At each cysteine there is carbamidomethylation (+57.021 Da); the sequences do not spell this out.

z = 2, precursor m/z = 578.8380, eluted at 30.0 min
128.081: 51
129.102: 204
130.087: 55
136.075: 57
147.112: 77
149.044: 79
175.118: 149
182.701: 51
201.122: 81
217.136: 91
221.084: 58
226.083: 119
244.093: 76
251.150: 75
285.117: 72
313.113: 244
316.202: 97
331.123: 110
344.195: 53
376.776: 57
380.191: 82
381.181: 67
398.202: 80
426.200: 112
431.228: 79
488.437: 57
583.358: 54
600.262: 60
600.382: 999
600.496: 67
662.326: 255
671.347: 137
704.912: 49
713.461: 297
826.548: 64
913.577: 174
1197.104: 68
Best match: ENSLLPSLKR (confidence 99%)
Modifications: none; Theoretical neutral mass: 1155.6612 Da; Share of listed intensity explained: 54%; Neutral mass: 1155.661 Da; Cleavage: one end was not made by the enzyme; Order not shown by the fragments: E1-N2, P6-K9
Interpreted peaks:
| m/z | ion |
|---|---|
| 600.38 | y5 |
| 713.46 | y6 |
| 313.11 | b3-H2O |
| 913.58 | y8 |
| 175.12 | y1 |
| 226.08 | b2-H2O |
| 426.20 | b4-H2O |
| 331.12 | b3 |
| 201.12 | SL internal |
| 244.09 | b2 |
| 826.55 | y7 |
| 583.36 | y5-NH3 |

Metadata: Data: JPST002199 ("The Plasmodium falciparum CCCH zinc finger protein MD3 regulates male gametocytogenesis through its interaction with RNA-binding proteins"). The study asks how the CCCH zinc finger protein MD3 controls male gametocyte development in Plasmodium falciparum. Proximity labelling (BioID) of MD3 in gametocytes, followed by mass spectrometry of the biotinylated proteins, was used to map its interaction network. Conditions of this sample: organism: Plasmodium falciparum. Protein cleavage by trypsin. Acquired with HCD fragmentation.